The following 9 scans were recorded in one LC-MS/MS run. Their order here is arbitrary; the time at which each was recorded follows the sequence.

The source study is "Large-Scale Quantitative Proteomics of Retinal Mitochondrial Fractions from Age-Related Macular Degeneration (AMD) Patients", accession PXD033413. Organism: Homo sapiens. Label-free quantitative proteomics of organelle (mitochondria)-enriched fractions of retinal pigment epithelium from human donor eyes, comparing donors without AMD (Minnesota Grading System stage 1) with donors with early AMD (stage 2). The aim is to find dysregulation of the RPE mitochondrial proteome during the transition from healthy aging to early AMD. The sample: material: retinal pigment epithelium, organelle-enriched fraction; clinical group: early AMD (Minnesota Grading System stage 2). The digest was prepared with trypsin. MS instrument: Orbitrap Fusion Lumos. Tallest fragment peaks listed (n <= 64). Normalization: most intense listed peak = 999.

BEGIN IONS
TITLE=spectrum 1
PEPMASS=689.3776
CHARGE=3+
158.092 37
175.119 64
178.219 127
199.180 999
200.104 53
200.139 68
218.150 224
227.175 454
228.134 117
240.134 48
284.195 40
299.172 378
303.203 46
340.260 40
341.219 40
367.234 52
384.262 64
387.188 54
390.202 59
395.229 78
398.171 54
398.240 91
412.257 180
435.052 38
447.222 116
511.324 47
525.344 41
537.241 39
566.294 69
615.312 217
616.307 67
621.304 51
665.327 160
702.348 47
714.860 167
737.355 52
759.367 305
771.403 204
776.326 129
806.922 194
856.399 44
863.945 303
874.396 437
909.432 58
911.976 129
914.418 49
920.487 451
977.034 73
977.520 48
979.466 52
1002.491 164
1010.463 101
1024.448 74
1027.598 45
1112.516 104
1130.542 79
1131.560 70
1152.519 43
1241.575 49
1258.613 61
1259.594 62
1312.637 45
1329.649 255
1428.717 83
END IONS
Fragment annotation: 218.150: y2 +AK, 390.202: y4 +GD, 447.222: y5 +G, 615.312: y7 +PA, 702.348: y8 +S, 759.367: y9 +G, 874.396: y10 +N[Deamidated], 1002.491: y11 +K, 1130.542: y12 +Q, 1258.613: y13 +Q, 1329.649: y14 +A, 665.327: y14++, 1428.717: y15 +V, 714.860: y15++, 771.403: y16++ +L, 806.922: y17++ +A, 863.945: y18++ +N, 920.487: y19++ +L, 977.034: y20++ +I, 227.175: b2 +II, 340.260: b3 +L, 525.344: b5 +NA, 200.139: y2-H2O, 1241.575: y13-NH3, 911.976: y19-NH3++, 199.180: a2, 200.104: internal-AQ, 228.134: internal-LN, 299.172: internal-LNA, 341.219: internal-ILN, 398.171: internal-PAGGD, 398.240: internal-NALV, 412.257: internal-ILNA
Suggested sequence: IILNALVAQQKN[Deamidated]GSPAGGDAK
Probability: 0.99
RT: 63.3 min

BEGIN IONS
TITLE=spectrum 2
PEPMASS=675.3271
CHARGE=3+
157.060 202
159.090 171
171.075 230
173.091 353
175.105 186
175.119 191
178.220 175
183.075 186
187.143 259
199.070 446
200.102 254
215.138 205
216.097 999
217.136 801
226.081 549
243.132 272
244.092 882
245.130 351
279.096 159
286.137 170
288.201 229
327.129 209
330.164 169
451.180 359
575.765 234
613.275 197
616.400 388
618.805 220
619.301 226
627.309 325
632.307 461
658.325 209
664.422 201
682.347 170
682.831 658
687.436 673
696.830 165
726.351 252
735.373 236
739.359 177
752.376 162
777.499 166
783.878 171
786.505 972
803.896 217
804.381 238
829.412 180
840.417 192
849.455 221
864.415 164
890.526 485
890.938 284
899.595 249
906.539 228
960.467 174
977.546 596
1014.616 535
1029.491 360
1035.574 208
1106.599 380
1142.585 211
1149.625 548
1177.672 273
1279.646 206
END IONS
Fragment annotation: 175.105: y2 +GV, 682.347: y6, 829.412: y7 +F, 1029.491: y9 +AE, 1142.585: y10 +L, 1279.646: y11 +H, 726.351: y13++ +AT, 783.878: y14++ +D, 840.417: y15++ +L, 890.938: y16++ +T, 244.092: b2 +NE, 804.381: b14++, 286.137: y3-H2O, 226.081: b2-H2O, 327.129: b3-H2O, 216.097: a2, 330.164: internal-TLD
Suggested sequence: NETLDATHLAEFHQIEGV
Probability: 0.99
RT: 90.0 min

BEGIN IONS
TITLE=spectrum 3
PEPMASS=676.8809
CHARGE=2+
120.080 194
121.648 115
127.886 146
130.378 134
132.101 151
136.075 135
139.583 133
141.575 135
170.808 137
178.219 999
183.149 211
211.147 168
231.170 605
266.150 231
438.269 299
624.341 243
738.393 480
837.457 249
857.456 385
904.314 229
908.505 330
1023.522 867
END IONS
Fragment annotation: 132.101: y1 +I, 231.170: y2 +V, 438.269: b4, 624.341: b5 +W, 738.393: b6 +N, 837.457: b7 +V, 908.505: b8 +A, 1023.522: b9 +D
Suggested sequence: NPILWNVADVVI
Probability: 0.99
RT: 145.0 min

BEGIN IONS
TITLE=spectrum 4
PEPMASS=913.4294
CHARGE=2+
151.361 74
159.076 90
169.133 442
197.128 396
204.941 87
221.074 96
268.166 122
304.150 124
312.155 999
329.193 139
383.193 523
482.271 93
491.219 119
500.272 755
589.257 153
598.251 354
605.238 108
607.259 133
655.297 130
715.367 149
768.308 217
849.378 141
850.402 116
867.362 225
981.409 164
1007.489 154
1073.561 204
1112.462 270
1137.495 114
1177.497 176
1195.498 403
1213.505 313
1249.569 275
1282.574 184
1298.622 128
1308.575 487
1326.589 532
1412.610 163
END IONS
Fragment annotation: 304.150: y3 +DAV, 500.272: y5 +PV, 605.238: b6, 768.308: b7 +Y, 867.362: b8 +V, 981.409: b9 +N, 491.219: b9++, 1112.462: b10 +M, 1213.505: b11 +T, 607.259: b11++, 1326.589: b12 +L, 849.378: b8-H2O, 1195.498: b11-H2O, 598.251: b11-H2O++, 1308.575: b12-H2O, 655.297: b12-NH3++, 169.133: internal-PV-CO, 197.128: internal-PV, 312.155: internal-PVD, 383.193: internal-PVDA
Suggested sequence: ESGGHHYVNMTLPVDAV
Probability: 0.99
RT: 77.4 min

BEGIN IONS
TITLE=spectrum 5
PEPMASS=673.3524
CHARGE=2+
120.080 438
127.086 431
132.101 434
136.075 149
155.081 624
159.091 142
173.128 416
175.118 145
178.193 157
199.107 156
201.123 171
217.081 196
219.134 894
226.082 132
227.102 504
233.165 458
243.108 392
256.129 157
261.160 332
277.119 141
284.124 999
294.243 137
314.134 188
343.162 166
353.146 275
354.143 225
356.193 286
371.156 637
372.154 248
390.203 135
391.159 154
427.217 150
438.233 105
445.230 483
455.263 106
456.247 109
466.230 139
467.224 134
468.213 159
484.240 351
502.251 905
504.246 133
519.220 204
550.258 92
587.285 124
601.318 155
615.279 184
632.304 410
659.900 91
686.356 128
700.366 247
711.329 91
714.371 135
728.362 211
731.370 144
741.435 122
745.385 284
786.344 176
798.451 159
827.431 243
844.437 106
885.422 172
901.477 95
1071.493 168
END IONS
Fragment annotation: 132.101: y1 +I, 219.134: y2 +S, 445.230: y4 +PE, 502.251: y5 +G, 601.318: y6 +V, 261.160: b2 +LF, 390.203: b3 +E, 504.246: b4 +N, 632.304: b5 +Q, 745.385: b6 +L, 901.477: b8 +VG, 201.123: y2-H2O, 427.217: y4-H2O, 484.240: y5-H2O, 615.279: b5-NH3, 728.362: b6-NH3, 827.431: b7-NH3, 233.165: a2, 284.124: internal-GPE, 314.134: internal-PES, 354.143: internal-ENQ-H2O, 356.193: internal-NQL, 371.156: internal-GPES, 372.154: internal-ENQ, 391.159: internal-FEN, 455.263: internal-NQLV, 519.220: internal-FENQ, 120.080: F immonium
Suggested sequence: LFENQLVGPESI
Probability: 0.99
RT: 116.9 min

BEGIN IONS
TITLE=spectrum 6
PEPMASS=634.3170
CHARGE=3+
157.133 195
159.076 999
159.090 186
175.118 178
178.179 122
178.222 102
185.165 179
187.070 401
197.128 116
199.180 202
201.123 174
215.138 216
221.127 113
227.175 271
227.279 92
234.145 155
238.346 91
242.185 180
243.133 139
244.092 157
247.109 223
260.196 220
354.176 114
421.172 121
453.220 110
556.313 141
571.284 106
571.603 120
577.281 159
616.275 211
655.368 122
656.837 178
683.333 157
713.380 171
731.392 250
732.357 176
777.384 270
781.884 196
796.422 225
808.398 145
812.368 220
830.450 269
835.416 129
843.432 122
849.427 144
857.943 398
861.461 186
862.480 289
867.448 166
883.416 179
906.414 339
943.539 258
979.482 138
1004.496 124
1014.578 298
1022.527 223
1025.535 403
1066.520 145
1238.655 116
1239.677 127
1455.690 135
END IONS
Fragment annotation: 260.196: y2 +IK, 731.392: y6, 830.450: y7 +V, 943.539: y8 +I, 1014.578: y9 +A, 1238.655: y11 +SH, 857.943: y16++, 187.070: b2 +DA, 244.092: b3 +G, 242.185: y2-H2O, 713.380: y6-H2O, 777.384: y14-NH3++, 849.427: y16-NH3++, 812.368: b16-H2O++, 159.076: a2
Suggested sequence: DAGSNFASHAIVEDNLIK
Probability: 0.99
RT: 76.7 min

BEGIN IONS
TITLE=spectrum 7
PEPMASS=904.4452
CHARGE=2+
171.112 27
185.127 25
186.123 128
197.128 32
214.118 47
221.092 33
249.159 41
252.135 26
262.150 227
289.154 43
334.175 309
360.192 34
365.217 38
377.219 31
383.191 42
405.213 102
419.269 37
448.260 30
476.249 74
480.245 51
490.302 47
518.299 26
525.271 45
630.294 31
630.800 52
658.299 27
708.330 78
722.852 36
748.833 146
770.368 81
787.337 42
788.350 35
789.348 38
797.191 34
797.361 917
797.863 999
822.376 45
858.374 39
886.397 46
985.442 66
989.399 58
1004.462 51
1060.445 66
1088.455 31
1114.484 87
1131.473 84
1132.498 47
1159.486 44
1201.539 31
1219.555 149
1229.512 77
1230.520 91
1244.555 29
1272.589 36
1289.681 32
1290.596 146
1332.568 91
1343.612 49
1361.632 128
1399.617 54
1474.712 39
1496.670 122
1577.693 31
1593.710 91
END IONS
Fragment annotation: 770.368: y7, 1004.462: y9 +SF, 1219.555: y11 +SQ, 1290.596: y12 +A, 1474.712: y14 +LA, 171.112: b2 +IG, 334.175: b3 +Y, 518.299: b5 +LA, 1361.632: b13, 1577.693: b15 +TD, 1201.539: y11-H2O, 1272.589: y12-H2O, 1343.612: b13-H2O, 722.852: b14-H2O++, 490.302: a5
Suggested sequence: IGYLAASQSFHEGTDVI
Probability: 0.99
RT: 94.7 min

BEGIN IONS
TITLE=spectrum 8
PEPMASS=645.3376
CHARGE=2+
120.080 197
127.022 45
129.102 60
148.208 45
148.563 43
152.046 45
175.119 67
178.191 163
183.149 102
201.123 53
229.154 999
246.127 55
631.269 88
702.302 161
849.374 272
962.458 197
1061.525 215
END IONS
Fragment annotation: 229.154: y2 +PI, 631.269: b5, 702.302: b6 +A, 849.374: b7 +F, 962.458: b8 +I, 1061.525: b9 +V, 120.080: F immonium
Suggested sequence: C[Carbamidomethyl]YGLHAFIVPI
Probability: 0.99
RT: 132.7 min

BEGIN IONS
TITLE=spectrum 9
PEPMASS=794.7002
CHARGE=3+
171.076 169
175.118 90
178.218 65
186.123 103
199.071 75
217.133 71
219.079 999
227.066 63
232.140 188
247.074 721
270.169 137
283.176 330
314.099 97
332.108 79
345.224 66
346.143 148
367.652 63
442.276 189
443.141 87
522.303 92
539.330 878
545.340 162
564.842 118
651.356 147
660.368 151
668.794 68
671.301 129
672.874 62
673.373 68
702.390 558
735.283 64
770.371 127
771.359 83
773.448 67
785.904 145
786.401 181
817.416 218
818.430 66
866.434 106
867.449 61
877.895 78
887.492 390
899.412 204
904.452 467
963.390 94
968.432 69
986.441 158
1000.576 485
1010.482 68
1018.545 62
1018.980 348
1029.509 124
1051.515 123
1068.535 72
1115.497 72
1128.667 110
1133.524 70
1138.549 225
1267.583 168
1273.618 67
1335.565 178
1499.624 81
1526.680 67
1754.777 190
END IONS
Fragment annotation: 175.118: y1 +R, 232.140: y2 +G, 345.224: y3 +L, 442.276: y4 +P, 539.330: y5 +P, 270.169: y5++, 702.390: y6 +Y, 817.416: y7 +D, 904.452: y8 +S, 1051.515: y9 +F, 1138.549: y10 +S, 1267.583: y11 +E, 1526.680: y13 +C[Carbamidomethyl]V, 1754.777: y15 +PM, 877.895: y15++, 1018.980: y18++ +PGK, 247.074: b2 +DM, 346.143: b3 +V, 1115.497: b10, 522.303: y5-NH3, 1010.482: y18-NH3++, 219.079: a2, 186.123: internal-GK, 283.176: internal-PGK, 671.301: internal-PGKPMC[Carbamidomethyl]
Suggested sequence: DMVPGKPMC[Carbamidomethyl]VESFSDYPPLGR
Probability: 0.99
RT: 98.6 min